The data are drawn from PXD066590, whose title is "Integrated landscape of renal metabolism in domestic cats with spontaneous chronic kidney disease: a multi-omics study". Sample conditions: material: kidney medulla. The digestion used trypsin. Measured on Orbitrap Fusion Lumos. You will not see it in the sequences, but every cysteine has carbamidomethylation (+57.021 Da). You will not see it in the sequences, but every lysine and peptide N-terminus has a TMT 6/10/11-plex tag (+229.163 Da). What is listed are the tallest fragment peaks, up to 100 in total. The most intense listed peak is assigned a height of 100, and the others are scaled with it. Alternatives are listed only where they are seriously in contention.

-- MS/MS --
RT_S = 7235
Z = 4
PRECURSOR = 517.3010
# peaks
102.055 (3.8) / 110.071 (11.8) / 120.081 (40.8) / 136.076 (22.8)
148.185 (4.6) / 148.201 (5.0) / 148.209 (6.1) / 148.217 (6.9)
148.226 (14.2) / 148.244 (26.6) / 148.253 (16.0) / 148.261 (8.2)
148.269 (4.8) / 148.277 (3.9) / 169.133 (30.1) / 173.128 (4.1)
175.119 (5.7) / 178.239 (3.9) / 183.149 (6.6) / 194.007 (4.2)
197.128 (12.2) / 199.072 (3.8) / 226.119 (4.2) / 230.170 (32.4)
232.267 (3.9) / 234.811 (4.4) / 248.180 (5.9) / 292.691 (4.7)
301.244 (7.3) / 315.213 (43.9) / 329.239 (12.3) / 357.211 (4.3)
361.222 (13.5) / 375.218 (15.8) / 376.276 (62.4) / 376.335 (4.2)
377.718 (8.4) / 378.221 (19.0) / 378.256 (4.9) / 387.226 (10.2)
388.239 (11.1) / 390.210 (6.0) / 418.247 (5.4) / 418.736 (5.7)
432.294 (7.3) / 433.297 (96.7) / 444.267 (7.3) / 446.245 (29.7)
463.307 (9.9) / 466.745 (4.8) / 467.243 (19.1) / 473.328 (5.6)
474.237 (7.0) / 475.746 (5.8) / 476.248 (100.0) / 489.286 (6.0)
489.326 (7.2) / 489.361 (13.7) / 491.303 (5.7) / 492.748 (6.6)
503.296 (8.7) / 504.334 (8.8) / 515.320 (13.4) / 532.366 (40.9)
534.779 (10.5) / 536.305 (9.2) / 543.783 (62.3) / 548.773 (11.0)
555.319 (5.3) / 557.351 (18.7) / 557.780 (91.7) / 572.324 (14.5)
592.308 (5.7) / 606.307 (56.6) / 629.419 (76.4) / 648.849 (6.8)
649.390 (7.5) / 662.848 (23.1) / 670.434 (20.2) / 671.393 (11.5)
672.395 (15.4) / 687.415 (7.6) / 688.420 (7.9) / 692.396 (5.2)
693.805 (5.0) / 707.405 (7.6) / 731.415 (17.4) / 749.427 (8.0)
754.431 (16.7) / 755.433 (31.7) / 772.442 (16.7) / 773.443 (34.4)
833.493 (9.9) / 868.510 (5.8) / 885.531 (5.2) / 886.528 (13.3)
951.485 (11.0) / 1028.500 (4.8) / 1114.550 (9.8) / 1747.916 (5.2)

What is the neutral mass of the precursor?
Mass (neutral) 2065.175 Da, computed as (m/z − 1.00728) × 4.

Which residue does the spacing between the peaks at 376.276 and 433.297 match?
Gap of 57.021 observed, consistent with residue mass 57.021 for glycine (G).

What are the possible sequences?
  VWPHSDYPLIPVGK, 99%

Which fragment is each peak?
b6++ = 476.248 | y2+ = 433.297 | b7++ = 557.780 | y4+ = 629.419 | y1+ = 376.276 | b8++ = 606.307 | y4++ = 315.213 | y3+ = 532.366 | tag ion = 230.170 | internal PV-CO = 169.133 | b9++ = 662.848 | Y immonium = 136.076 | b6-H2O++ = 467.243 | b4-H2O+ = 731.415 | b4++ = 375.218 | b2+ = 515.320 | b1+ = 329.239 | internal PV = 197.128 | H immonium = 110.071 | b6+ = 951.485 | b7-H2O++ = 548.773 | b7+ = 1114.550 | b4+ = 749.427 | a1+ = 301.244 | b5++ = 418.736

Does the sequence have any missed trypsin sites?
No missed cleavages.

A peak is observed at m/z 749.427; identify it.
The identity of the m/z 749.427 peak is b4+: the first 4 residues (VWPH), charge 1+.

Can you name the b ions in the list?
b1, b2, b4, b5, b6, b7, b8 and b9.

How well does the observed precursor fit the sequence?
Calculated m/z 517.3014 implies an error of -0.8 ppm.